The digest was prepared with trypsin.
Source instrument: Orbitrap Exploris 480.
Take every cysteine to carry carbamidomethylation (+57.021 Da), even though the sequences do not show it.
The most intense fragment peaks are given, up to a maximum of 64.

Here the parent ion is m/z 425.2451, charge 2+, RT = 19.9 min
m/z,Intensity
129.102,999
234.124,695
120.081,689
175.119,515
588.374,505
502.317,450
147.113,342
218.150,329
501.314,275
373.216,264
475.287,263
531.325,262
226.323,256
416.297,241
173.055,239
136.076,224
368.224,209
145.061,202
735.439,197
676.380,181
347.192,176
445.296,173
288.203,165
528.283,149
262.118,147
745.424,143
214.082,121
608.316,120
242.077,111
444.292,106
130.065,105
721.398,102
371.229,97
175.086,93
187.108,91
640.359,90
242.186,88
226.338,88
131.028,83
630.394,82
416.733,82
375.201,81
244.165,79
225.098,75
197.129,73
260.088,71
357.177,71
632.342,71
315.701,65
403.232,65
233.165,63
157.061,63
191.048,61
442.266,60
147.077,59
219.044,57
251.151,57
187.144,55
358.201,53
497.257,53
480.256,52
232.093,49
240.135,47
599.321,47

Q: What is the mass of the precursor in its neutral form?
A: (m/z − 1.00728) × 2 = 848.476 Da.

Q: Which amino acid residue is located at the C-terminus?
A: Lysine (K).

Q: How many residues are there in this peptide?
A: Residue count: 7.

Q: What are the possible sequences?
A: NFLKEAK
ID confidence: very high, 99%
Other possibilities: none

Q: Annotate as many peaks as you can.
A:
y1-H2O: 129.102
a2: 234.124
immonium F: 120.081
y5: 588.374
y1: 147.113
y2: 218.150
y4: 475.287
y6²⁺: 368.224
y6: 735.439
y3: 347.192
b2: 262.118
int LKE: 371.229
p-NH3²⁺: 416.733
b3: 375.201
b5: 632.342
int LKEA: 442.266

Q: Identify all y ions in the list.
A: y1, y2, y3, y4, y5 and y6.